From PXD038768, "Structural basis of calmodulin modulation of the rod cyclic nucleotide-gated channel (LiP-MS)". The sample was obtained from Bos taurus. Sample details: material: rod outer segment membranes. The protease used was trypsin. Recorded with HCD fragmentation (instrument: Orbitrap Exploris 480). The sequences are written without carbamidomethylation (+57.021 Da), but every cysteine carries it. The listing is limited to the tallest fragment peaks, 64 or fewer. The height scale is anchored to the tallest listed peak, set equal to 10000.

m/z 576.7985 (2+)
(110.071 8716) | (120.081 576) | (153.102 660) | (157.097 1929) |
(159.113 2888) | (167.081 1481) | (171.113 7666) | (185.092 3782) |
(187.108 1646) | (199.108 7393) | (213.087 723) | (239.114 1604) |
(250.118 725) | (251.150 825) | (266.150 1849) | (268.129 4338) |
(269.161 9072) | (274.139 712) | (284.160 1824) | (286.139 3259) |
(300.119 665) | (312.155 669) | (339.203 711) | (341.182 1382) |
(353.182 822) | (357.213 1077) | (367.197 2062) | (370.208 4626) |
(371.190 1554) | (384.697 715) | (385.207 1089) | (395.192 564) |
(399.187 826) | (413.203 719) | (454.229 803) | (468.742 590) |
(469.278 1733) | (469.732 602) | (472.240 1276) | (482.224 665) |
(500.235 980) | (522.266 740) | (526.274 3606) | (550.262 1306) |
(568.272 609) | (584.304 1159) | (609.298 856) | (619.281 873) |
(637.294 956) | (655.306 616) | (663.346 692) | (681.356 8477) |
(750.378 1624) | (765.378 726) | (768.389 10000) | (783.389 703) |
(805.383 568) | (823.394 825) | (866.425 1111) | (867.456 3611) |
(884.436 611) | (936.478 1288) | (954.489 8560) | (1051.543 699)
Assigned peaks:
269.161,y2 +HL
370.208,y3 +T
469.278,y4 +V
584.304,y5 +D
681.356,y6 +P
341.182,y6^2+
768.389,y7 +S
384.697,y7^2+
867.456,y8 +V
954.489,y9 +S
1051.543,y10 +P
526.274,y10^2+
199.108,b2 +TP
286.139,b3 +S
385.207,b4 +V
472.240,b5 +S
783.389,b8 +PDV
884.436,b9 +T
251.150,y2-H2O
663.346,y6-H2O
750.378,y7-H2O
936.478,y9-H2O
468.742,y9-H2O^2+
268.129,b3-H2O
367.197,b4-H2O
454.229,b5-H2O
765.378,b8-H2O
866.425,b9-H2O
171.113,a2
357.213,a4
157.097,internal PS-CO
159.113,internal SV-CO
167.081,internal PS-H2O
185.092,internal PS
187.108,internal SV
213.087,internal PD
239.114,internal TH
266.150,internal PSV-H2O
274.139,internal SVS
284.160,internal PSV
300.119,internal SPD
312.155,internal PDV
371.190,internal PSVS
399.187,internal VSPD
413.203,internal PDVT
550.262,internal PDVTH
110.071,immonium H
Hits: {"TPSVSPDVTHL": 0.99}
Elemental formula: C50H81N13O18
Calculated monoisotopic mass: 1151.5823 Da
Precursor mass error: +0.2 ppm
Backbone bonds with an ion: 9 of 10
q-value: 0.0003
Protein: Retinal-specific phospholipid-transporting ATPase ABCA4 (ABCA4, F1MWM0)
Precursor neutral mass: 1151.582 Da